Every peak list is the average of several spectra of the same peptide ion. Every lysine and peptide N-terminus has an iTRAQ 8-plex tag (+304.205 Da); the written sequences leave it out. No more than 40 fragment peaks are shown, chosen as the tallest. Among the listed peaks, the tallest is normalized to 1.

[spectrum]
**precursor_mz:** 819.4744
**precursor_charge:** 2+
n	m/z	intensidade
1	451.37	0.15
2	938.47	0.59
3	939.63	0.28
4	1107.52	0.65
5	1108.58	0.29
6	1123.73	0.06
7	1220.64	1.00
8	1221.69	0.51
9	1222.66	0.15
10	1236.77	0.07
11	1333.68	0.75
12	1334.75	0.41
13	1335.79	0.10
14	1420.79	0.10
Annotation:
ion	m/z
y10	1220.64
y9	1107.52
b5	938.47
y10 13C	1221.69
y9 13C	1108.58
b5 13C	939.63
Match: LIEYDALLLDR
Match probability: 90%
Lower-ranked matches: n/a
PTMs: only the fixed ones; Theoretical neutral mass: 1636.9343 Da; From protein: Phosphoenolpyruvate carboxylase 2 (PPC2, Q5GM68); Location: 30-40; Taxon: Arabidopsis thaliana; Residues the ladder does not order: E3-D5, A6-R11

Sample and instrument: Organism(s): Arabidopsis thaliana. How were the ions fragmented? By CID. Low-resolution MS/MS; allow 0.5 m/z on fragment masses.